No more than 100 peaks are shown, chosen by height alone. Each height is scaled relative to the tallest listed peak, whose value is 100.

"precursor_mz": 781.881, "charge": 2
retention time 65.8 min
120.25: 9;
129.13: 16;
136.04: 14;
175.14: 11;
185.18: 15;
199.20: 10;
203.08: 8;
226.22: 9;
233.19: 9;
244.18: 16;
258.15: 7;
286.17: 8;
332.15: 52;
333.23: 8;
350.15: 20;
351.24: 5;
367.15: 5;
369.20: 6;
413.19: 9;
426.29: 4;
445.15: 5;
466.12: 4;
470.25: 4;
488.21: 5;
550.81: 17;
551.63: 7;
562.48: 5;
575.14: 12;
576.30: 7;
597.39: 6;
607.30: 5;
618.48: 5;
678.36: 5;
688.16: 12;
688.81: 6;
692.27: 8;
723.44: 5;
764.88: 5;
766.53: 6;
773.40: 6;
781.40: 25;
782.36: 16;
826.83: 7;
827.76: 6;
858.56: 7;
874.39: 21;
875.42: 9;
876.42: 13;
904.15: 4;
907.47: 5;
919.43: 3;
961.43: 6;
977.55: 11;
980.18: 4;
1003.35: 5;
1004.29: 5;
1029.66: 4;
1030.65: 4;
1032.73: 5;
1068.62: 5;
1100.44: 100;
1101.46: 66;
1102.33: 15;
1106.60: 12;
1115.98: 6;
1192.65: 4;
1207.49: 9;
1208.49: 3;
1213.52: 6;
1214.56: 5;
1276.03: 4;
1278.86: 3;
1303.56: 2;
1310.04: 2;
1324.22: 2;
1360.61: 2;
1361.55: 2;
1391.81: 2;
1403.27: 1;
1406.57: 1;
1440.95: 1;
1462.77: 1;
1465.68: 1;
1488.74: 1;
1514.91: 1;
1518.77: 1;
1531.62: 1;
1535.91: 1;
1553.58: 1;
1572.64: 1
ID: TTFLPEGELPECAR
Chance of being right: 99%
Mods: none
Formula: C68H107N17O23S
Intensity explained: 48%
Annotated peaks: 120.25 immonium F; 175.14 y1; 185.18 b2-H2O; 203.08 b2; 332.15 b3-H2O; 350.15 b3; 351.24 b3 M+1; 445.15 b4-H2O; 550.81 y10^2+; 575.14 y5; 607.30 y11^2+; 688.16 y6; 874.39 y8; 875.42 b8; 1003.35 y9; 1100.44 y10; 1101.46 y10 M+1; 1213.52 y11; 1214.56 b11

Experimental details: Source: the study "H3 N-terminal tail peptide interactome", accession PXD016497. This sample is of Xenopus laevis origin. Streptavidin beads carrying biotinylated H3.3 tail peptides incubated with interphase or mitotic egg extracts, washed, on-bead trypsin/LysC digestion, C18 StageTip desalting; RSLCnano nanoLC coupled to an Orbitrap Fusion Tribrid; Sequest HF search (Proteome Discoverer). Experimental condition: material: egg extract; extract: biotinylated H3.3 N-terminal tail peptide pull-down, streptavidin beads. The digestion used trypsin. Peptide fragmentation: HCD. The fragment scans are low resolution (about ±0.5 m/z).